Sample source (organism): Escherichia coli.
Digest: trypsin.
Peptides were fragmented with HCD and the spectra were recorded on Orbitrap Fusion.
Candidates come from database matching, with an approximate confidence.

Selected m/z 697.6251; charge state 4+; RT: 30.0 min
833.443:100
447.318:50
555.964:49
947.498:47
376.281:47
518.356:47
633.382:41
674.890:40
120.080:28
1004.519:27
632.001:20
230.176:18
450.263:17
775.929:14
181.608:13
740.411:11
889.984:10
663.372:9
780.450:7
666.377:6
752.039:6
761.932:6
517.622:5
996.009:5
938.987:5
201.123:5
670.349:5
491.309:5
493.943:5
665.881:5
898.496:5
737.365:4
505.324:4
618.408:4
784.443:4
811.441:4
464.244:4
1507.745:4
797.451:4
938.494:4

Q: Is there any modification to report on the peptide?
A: Modified: yes (a TMT 6/10/11-plex tag on the N-terminus, a TMT 6/10/11-plex tag on K1 and a TMT 6/10/11-plex tag on K18).

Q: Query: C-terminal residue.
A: Lysine [K].

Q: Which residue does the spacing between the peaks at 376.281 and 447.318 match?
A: The difference is 71.037, which corresponds to alanine (A), residue mass 71.037.

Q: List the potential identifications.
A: [TMT6plex]-K[TMT6plex]YRPETDMADLDNFDAAK[TMT6plex] (prob. 0.99)

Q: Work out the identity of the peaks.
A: {"120.080": "immonium F", "376.281": "y1", "447.318": "y2", "450.263": "b7(3+)", "493.943": "b8(3+)", "517.622": "b9(3+)", "518.356": "y3", "555.964": "b10(3+)", "632.001": "b12(3+)", "633.382": "y4", "665.881": "b7-H2O(2+)", "666.377": "b7-NH3(2+)", "674.890": "b7(2+)", "740.411": "b8(2+)", "775.929": "b9(2+)", "780.450": "y5", "833.443": "b10(2+)", "889.984": "b11(2+)", "938.494": "b12-H2O(2+)", "938.987": "b12-NH3(2+)", "947.498": "b12(2+)", "996.009": "b13-NH3(2+)", "1004.519": "b13(2+)"}

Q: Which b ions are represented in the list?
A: b7, b8, b9, b10, b11, b12 and b13.

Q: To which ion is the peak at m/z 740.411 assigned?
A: Assignment for m/z 740.411: b8(2+), i.e. the first 8 residues (KYRPETDM), charge 2+.

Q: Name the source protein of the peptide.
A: Lysine--tRNA ligase, heat inducible (lysU, P0A8N6), residues 335 to 352.